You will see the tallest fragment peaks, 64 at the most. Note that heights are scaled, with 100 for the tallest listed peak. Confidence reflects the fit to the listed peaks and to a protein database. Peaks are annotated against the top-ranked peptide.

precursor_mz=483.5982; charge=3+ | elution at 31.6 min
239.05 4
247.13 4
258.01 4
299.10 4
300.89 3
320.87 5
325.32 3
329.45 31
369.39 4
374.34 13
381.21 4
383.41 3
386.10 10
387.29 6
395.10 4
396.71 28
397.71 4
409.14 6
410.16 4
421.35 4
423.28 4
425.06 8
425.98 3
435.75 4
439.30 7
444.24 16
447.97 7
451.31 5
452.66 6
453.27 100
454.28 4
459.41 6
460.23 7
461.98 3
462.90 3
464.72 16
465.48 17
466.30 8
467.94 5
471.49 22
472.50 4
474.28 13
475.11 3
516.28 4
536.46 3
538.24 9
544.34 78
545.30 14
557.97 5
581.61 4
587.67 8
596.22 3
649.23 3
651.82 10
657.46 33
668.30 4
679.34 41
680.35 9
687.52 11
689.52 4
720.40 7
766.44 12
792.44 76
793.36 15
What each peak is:
374.34 y3+
544.34 y5+
657.46 y6+
329.45 y6++
386.10 y7++
516.28 b4+
679.34 b5+
792.44 b6+
396.71 b6++
453.27 b7++
538.24 b9++
651.82 b11++
444.24 b7-H2O++
545.30 y5+ iso1
680.35 b5+ iso1
793.36 b6+ iso1
Best candidate: RDDEYILGIVQK
Estimated confidence: confident, 99%
Not ruled out: none
Mods: none
Chemical formula: C64H105N17O21
Theoretical neutral mass: 1447.7671 Da
Mass error: +3.9 ppm
Bond coverage: 6 of 11
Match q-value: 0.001
Observed mass: 1447.773 Da

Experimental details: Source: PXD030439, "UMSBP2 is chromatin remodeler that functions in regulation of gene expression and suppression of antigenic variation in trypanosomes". The sample under study is from Trypanosoma brucei. Sample details: material: cell lysate; treatment: affinity pull-down with TbUMSBP2 bait; extract: high-salt eluate, SDS-PAGE gel band, tryptic digest. Proteolysis: trypsin. Spectra from LTQ Orbitrap, fragmentation method CID. MS2 resolution: low (0.5 m/z tolerance).